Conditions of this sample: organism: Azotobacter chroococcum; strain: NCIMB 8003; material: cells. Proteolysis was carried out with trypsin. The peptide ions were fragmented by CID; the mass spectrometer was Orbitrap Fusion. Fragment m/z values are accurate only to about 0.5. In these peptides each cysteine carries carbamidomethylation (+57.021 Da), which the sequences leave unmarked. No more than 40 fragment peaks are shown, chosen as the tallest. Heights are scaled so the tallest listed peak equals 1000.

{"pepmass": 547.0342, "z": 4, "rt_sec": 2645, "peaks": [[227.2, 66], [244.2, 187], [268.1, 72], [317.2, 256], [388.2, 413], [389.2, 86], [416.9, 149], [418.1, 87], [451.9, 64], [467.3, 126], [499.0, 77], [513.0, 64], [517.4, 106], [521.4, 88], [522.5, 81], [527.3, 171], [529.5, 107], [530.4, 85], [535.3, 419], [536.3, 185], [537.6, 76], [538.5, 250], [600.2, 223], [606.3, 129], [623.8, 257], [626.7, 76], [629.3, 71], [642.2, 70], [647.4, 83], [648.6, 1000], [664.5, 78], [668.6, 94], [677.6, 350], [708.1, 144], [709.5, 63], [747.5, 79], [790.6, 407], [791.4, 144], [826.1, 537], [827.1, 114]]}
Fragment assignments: 317.2 y3 +AAR, 535.3 y5 +FA, 268.1 y5²⁺, 606.3 y6 +A, 416.9 y8²⁺ +PE, 467.3 y9²⁺ +T, 513.0 b9²⁺, 626.7 b11²⁺ +LD, 677.6 b12²⁺ +T, 790.6 b14²⁺ +PE, 527.3 b14³⁺, 826.1 b15²⁺ +A, 623.8 b17³⁺ +FA, 647.4 b18³⁺ +A, 629.3 y12-H2O²⁺, 388.2 y4 or b3, 600.2 y17³⁺ or b16³⁺, 536.3 y5 iso1
Best match: CVKGINTHNLDTPEAFAAAR (near certain, 99%)
Mods: only the fixed ones; Theoretical neutral mass: 2184.0746 Da; Error: +15.1 ppm; Backbone bonds with an ion: 7 of 19; Observed mass: 2184.108 Da